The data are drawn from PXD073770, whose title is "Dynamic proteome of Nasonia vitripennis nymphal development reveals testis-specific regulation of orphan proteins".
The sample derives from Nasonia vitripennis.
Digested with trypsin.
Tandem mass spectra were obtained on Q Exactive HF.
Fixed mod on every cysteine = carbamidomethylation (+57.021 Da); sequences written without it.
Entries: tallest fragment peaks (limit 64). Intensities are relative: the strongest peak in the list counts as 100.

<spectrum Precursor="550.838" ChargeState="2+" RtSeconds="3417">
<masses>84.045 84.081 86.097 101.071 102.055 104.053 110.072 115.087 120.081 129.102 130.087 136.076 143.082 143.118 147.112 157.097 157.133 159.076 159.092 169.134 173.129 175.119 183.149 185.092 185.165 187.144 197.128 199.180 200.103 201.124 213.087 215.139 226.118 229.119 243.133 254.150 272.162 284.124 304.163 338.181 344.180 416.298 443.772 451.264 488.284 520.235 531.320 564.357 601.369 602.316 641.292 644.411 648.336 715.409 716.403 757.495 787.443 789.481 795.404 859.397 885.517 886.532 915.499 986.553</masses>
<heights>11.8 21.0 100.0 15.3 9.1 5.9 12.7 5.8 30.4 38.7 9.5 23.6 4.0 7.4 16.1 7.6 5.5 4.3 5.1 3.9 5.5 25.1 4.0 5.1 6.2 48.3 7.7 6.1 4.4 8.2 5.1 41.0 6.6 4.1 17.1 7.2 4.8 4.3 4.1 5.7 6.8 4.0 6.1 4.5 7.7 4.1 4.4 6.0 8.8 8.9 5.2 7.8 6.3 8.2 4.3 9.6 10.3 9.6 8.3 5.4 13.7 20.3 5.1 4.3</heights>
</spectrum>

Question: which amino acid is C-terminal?
That is arginine (R).

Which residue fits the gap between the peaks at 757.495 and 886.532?
Gap of 129.037 observed, consistent with residue mass 129.043 for glutamate (E).

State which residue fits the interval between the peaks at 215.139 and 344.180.
The residue mass of glutamate (E) is 129.043, which matches the gap of 129.041.

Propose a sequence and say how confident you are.
TLELLDKIR
Confidence in the match: almost certain, 99%
Alternative assignments: none in contention

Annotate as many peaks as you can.
86.097 L/I immonium | 187.144 a2 | 215.139 b2 | 175.119 y1 | 84.081 K-NH3 immonium | 886.532 y7 | 84.045 E-H2O immonium | 757.495 y6 | 102.055 E immonium | 644.411 y5 | 197.128 b2-H2O | 344.180 b3 | 443.772 y7^2 | 531.320 y4 | 416.298 y3

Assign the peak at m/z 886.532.
mz=886.532; ion=y7; description=the last 7 residues (ELLDKIR), charge 1+

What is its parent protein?
T-complex protein 1 subunit zeta (100116924, A0A7M7G7V0), residues 130 to 138.

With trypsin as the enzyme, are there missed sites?
Cleavage was missed after K7, for a total of 1.